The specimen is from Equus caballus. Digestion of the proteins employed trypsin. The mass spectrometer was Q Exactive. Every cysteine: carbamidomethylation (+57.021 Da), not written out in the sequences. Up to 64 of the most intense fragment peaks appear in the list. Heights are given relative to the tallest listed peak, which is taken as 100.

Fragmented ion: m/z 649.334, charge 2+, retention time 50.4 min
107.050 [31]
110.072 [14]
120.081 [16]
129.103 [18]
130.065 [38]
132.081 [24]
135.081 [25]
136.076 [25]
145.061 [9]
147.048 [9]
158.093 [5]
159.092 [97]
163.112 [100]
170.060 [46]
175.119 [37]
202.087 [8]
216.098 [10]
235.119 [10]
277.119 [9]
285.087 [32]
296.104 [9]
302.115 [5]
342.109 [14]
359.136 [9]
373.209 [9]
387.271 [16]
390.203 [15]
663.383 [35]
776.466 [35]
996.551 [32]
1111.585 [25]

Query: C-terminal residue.
The residue is arginine (R).

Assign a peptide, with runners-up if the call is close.
WN[Deamidated]GYLFELVR
Estimated confidence: 0.99

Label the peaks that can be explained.
159.092 immonium W | 175.119 y1+ | 776.466 y6+ | 663.383 y5+ | 996.551 y8+ | 285.087 b2-NH3+ | 1111.585 y9+ | 136.076 immonium Y | 120.081 immonium F | 387.271 y3+ | 390.203 int(LFE) | 342.109 b3-NH3+ | 277.119 int(FE) | 359.136 b3+ | 302.115 b2+ | 158.093 y1-NH3+

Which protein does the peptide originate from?
Histidine-rich glycoprotein (hrg, A0A915VF08), residues 46 to 55.

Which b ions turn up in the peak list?
b2 and b3.

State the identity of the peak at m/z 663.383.
The ion y5+ accounts for m/z 663.383: the last 5 residues (FELVR), charge 1+.

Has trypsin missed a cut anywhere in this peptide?
It has none.